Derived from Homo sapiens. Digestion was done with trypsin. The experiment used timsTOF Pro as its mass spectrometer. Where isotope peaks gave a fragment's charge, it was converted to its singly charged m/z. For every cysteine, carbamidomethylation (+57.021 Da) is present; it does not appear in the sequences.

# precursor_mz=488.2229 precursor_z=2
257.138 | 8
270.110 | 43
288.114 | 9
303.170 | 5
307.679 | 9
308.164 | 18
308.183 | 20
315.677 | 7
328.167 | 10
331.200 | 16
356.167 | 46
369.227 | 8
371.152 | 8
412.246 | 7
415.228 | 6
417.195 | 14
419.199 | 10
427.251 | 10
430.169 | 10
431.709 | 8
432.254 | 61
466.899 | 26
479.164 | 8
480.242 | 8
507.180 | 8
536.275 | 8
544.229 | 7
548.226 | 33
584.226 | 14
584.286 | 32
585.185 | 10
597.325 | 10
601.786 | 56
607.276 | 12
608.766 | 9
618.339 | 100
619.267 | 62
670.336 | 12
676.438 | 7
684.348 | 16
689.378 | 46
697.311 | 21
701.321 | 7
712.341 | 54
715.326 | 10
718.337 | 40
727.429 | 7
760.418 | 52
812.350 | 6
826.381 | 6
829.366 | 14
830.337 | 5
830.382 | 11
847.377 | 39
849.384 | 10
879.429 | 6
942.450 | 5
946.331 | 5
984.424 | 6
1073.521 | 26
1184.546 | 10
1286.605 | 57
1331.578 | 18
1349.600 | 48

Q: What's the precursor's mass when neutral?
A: (m/z − 1.00728) × 2 = 974.431 Da.

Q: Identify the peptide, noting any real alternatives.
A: GAEVAHFMN
Match confidence: 99%

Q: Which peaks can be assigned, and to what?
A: 548.23: y4, 619.27: y5, 684.35: a7, 712.34: b7, 718.34: y6, 829.37: y7-H2O, 847.38: y7

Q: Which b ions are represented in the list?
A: b7.

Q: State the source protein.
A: 5'-nucleotidase (NT5E, P21589), residues 98 to 106.

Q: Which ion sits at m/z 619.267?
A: You are looking at y5 at m/z 619.267, which corresponds to the last 5 residues (AHFMN), charge 1+.

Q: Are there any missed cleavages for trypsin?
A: No.